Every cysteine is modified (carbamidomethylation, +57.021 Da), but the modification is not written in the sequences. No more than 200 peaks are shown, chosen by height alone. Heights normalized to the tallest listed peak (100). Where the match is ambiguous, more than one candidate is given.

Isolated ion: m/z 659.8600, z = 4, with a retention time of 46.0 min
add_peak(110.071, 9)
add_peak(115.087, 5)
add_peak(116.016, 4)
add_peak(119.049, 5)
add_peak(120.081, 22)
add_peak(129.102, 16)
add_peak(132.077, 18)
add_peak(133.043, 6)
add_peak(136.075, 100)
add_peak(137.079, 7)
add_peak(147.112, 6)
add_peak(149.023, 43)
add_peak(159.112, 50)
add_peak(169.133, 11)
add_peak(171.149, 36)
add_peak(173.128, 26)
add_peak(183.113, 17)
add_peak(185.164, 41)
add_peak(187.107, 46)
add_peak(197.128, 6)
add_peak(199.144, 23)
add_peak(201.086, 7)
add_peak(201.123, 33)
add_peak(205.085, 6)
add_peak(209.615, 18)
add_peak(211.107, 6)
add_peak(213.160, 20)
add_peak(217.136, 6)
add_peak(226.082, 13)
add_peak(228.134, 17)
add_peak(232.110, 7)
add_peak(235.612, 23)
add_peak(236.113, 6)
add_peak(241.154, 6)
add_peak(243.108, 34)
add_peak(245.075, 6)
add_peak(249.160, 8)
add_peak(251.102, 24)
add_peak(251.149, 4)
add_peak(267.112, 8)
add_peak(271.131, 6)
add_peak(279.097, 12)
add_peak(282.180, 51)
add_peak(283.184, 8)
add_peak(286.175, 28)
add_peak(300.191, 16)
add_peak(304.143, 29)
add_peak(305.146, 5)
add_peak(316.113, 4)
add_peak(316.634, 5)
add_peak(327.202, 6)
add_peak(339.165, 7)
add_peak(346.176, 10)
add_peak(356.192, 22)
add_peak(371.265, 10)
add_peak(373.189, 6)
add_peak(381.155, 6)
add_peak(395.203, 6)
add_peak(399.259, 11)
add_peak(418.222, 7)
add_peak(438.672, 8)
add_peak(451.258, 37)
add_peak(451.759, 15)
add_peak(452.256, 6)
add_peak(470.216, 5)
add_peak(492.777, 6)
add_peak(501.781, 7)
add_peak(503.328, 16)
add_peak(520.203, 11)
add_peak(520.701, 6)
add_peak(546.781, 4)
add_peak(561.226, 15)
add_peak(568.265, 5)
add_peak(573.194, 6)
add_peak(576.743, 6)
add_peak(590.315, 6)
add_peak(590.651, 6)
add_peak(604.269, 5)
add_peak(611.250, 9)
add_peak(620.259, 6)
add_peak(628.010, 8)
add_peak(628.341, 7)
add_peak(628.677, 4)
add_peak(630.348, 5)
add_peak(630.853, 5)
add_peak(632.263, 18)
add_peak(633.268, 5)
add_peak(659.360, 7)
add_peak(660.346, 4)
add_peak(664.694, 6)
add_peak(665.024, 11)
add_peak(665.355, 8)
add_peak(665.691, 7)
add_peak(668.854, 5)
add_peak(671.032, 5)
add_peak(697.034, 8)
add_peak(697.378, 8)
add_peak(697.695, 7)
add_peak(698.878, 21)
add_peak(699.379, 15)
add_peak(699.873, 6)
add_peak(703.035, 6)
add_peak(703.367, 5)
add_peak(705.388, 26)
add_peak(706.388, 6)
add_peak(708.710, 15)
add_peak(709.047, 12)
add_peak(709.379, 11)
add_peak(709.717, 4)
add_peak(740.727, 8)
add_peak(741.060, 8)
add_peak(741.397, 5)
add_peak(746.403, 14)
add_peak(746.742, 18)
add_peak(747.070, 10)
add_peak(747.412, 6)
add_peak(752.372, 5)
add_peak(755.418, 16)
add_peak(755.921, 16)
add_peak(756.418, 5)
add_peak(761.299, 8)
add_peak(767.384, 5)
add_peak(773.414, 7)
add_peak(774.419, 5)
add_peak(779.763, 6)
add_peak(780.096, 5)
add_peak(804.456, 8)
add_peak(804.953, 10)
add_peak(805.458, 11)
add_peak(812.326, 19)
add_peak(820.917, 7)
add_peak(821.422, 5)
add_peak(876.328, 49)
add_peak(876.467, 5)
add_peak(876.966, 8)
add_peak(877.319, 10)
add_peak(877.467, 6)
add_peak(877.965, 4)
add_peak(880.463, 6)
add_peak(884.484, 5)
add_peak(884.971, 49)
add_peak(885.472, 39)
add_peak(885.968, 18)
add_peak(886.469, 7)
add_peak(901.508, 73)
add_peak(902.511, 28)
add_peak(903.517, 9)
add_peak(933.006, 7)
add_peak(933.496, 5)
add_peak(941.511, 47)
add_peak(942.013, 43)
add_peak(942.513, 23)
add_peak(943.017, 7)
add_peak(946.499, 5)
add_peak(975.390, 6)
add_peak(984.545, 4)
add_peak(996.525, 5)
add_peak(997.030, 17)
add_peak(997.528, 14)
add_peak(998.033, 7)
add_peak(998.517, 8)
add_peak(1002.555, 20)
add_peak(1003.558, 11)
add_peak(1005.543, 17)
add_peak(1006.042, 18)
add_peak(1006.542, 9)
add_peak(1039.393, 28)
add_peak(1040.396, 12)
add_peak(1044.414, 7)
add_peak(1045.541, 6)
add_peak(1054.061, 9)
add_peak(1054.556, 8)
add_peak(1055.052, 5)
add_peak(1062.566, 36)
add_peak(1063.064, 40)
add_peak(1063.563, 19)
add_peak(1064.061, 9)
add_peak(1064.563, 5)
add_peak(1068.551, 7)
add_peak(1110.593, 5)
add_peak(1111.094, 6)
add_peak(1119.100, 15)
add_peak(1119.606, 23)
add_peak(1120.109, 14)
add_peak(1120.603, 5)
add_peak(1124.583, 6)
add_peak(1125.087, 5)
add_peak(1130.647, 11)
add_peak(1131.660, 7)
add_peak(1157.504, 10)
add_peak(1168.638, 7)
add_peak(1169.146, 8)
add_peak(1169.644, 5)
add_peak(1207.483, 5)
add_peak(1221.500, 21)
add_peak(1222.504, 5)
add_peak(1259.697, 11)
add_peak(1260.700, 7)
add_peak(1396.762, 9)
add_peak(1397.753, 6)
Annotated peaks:
* 147.112 = y1 +K
* 503.328 = y4 +RVT
* 705.388 = y6 +SD
* 804.456 = y7 +V
* 901.508 = y8 +P
* 451.258 = y8 2+
* 1002.555 = y9 +T
* 501.781 = y9 2+
* 1130.647 = y10 +K
* 1259.697 = y11 +E
* 630.348 = y11 2+
* 1396.762 = y12 +H
* 698.878 = y12 2+
* 755.418 = y13 2+ +L
* 804.953 = y14 2+ +V
* 884.971 = y15 2+ +C
* 590.315 = y15 3+
* 941.511 = y16 2+ +L
* 628.010 = y16 3+
* 1005.543 = y17 2+ +Q
* 1062.566 = y18 2+ +N
* 708.710 = y18 3+
* 1119.100 = y19 2+ +L
* 746.403 = y19 3+
* 1168.638 = y20 2+ +V
* 201.123 = b2 +LS
* 300.191 = b3 +V
* 399.259 = b4 +V
* 129.102 = y1-H2O
* 884.484 = y8-NH3
* 984.545 = y9-H2O
* 492.777 = y9-H2O 2+
* 933.006 = y16-NH3 2+
* 997.030 = y17-NH3 2+
* 1110.593 = y19-NH3 2+
* 183.113 = b2-H2O
* 282.180 = b3-H2O
* 173.128 = a2
* 371.265 = a4
* 286.175 = int(SVV)
* 327.202 = int(VLN)
* 356.192 = int(LNQ)
* 373.189 = int(LCV)
* 395.203 = int(HEK)
* 110.071 = immonium H
* 133.043 = immonium C(cam)
* 283.184 = b3-H2O 13C
* 451.759 = y8 2+ 13C
* 590.651 = y15 3+ 13C
* 628.341 = y16 3+ 13C
* 628.677 = y16 3+ 13C2
* 630.853 = y11 2+ 13C
* 699.379 = y12 2+ 13C
* 706.388 = y6 13C
* 709.047 = y18 3+ 13C
* 709.379 = y18 3+ 13C2
* 709.717 = y18 3+ 13C3
* 746.742 = y19 3+ 13C
* 747.070 = y19 3+ 13C2
* 755.921 = y13 2+ 13C
* 756.418 = y13 2+ 13C2
* 805.458 = y14 2+ 13C
* 885.472 = y15 2+ 13C
* 885.968 = y15 2+ 13C2
* 886.469 = y15 2+ 13C3
* 902.511 = y8 13C
* 903.517 = y8 13C2
* 942.013 = y16 2+ 13C
* 942.513 = y16 2+ 13C2
* 943.017 = y16 2+ 13C3
* 997.528 = y17-NH3 2+ 13C
* 998.033 = y17-NH3 2+ 13C2
* 1003.558 = y9 13C
* 1006.042 = y17 2+ 13C
* 1006.542 = y17 2+ 13C2
* 1063.064 = y18 2+ 13C
* 1063.563 = y18 2+ 13C2
* 1064.061 = y18 2+ 13C3
* 1111.094 = y19-NH3 2+ 13C
* 1119.606 = y19 2+ 13C
* 1120.109 = y19 2+ 13C2
* 1120.603 = y19 2+ 13C3
* 1131.660 = y10 13C
* 1169.146 = y20 2+ 13C
* 1169.644 = y20 2+ 13C2
* 1260.700 = y11 13C
Matches: {"LSVVLNQLCVLHEKTPVSDRVTK picked at isotope +1": "90%"}
Mods: only the fixed ones
Formula: C115H199N33O35S
Bond coverage: 18 of 22
Protein match: Albumin (ALB, P02768)
Position in protein: 477-499
Organism: Homo sapiens
Observed mass: 2635.411 Da (M+1 peak)
Stretches of unproven order: L1-S2, S18-D19, R20-T22

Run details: The sample analysed here came from Homo sapiens. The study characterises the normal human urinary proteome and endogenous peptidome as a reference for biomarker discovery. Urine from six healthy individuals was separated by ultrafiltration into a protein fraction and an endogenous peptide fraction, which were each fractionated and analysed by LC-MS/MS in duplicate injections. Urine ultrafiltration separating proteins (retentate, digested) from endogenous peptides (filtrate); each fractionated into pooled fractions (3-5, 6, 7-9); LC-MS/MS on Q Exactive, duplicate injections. Sample conditions: material: urine; clinical group: healthy; extract: protein fraction (ultrafiltration retentate, digested); fraction: fraction 7-9; method: LC-MS/MS, Q Exactive. Fragmented by HCD.